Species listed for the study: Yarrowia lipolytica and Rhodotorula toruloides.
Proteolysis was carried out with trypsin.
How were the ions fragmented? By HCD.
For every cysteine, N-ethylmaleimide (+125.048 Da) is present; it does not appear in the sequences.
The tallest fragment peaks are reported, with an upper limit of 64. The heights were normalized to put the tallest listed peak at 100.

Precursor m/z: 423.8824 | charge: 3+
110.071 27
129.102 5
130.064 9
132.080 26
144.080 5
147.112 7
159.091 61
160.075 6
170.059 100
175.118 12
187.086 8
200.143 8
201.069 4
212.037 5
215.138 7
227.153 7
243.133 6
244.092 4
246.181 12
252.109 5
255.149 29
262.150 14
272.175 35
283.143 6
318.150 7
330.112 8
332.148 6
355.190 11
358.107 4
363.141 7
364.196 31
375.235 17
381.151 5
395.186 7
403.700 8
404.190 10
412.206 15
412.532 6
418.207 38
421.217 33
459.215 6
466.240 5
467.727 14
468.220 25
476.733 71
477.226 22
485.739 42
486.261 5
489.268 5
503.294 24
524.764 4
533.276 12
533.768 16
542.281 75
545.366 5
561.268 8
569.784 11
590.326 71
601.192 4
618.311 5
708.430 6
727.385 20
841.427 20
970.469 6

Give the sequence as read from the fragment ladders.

The precursor's neutral mass is 1268.625 Da, given m/z 423.8824 and charge 3+.

y-ion series, C-terminus onward, starting at 19.018 (water plus a proton):
y1 175.118: +156.100 = R
y2 262.150: +87.032 = S
y3 375.235: +113.085 = L/I
y4 503.294: +128.059 = Q
y5 590.326: +87.032 = S
y6 727.385: +137.059 = H
y7 841.427: +114.042 = N
y8 970.469: +129.042 = E
End of the y ladder to MH+: 299.16 = a gap that fits L/I + W (order open)

Putting the steps together: <299.16>ENHSQLSR. This is not a full sequence. L is written for L/I.

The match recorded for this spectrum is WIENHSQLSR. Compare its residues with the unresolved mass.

299.16: WI, 299.163 by calculation
Peptide mass: 1268.626 Da (calculated).

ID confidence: 0.99
Interpreted peaks:
175.118 → y1
262.150 → y2
375.235 → y3
503.294 → y4
590.326 → y5
727.385 → y6
364.196 → y6++
841.427 → y7
421.217 → y7++
970.469 → y8
485.739 → y8++
542.281 → y9++
355.190 → y6-H2O++
476.733 → y8-H2O++
477.226 → y8-NH3++
533.276 → y9-H2O++
533.768 → y9-NH3++
332.148 → b5-NH3++
272.175 → a2
418.207 → precursor-NH3+++
215.138 → internal IE-CO
243.133 → internal IE
244.092 → internal EN
252.109 → internal NH
363.141 → internal ENH-H2O
381.151 → internal ENH
466.240 → internal HSQL
110.071 → imm. H
159.091 → imm. W